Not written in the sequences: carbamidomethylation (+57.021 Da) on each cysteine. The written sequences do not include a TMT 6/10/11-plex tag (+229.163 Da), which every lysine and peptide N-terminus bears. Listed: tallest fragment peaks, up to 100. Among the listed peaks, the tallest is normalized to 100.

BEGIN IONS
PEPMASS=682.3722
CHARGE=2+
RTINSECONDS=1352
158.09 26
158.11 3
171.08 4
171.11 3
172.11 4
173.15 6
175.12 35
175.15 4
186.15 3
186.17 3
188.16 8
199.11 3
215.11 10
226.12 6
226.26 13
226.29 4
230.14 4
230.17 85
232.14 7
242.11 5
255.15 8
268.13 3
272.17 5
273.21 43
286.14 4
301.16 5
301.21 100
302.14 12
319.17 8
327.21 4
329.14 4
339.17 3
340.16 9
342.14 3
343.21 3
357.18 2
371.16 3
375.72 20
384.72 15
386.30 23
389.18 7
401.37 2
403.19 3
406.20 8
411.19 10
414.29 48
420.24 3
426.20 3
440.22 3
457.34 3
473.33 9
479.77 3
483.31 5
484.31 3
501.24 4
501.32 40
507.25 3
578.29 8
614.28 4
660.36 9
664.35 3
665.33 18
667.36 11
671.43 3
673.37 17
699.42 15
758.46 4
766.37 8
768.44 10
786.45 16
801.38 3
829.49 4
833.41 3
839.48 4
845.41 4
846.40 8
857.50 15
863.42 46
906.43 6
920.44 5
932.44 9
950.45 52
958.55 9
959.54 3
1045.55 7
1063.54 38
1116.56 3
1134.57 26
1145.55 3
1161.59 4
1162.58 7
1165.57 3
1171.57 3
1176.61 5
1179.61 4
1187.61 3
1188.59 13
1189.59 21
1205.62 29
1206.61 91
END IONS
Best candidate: AISPTSATSSGR
Chance of being right: 0.99
Modified residues: only the fixed ones
Chemical formula: C53[13C]4H99N16[15N]O21
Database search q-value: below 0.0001
From protein: Unconventional myosin-Va (MYO5A, Q9Y4I1)
Position in protein: 598-609
Protein's organism: Homo sapiens
Peak assignments:
* 301.21 = b1
* 230.17 = cleaved tag
* 950.45 = y10
* 414.29 = b2
* 863.42 = y9
* 273.21 = a1
* 501.32 = b3
* 1063.54 = y11
* 175.12 = y1
* 158.09 = y1-NH3
* 386.30 = a2
* 665.33 = y7
* 673.37 = precursor-H2O++
* 786.45 = b6
* 857.50 = b7
* 699.42 = b5
* 302.14 = y3-NH3
* 215.11 = y2-NH3
* 768.44 = b6-H2O
* 473.33 = a3
* 958.55 = b8
* 932.44 = y10-H2O
* 578.29 = y6
* 319.17 = y3
* 406.20 = y4
* 766.37 = y8
* 846.40 = y9-NH3
* 389.18 = y4-NH3
* 232.14 = y2
* 483.31 = b3-H2O
* 301.16 = y3-H2O
* 286.14 = internal SPT
* 829.49 = a7
* 758.46 = a6
* 845.41 = y9-H2O
* 839.48 = b7-H2O
* 507.25 = y5
* 199.11 = internal PT
* 268.13 = internal SPT-H2O
* 171.11 = internal PT-CO
* 357.18 = internal PTSA

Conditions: Sample organism: Homo sapiens. Cleaved with trypsin. Fragmentation by HCD; spectra measured on Orbitrap Fusion.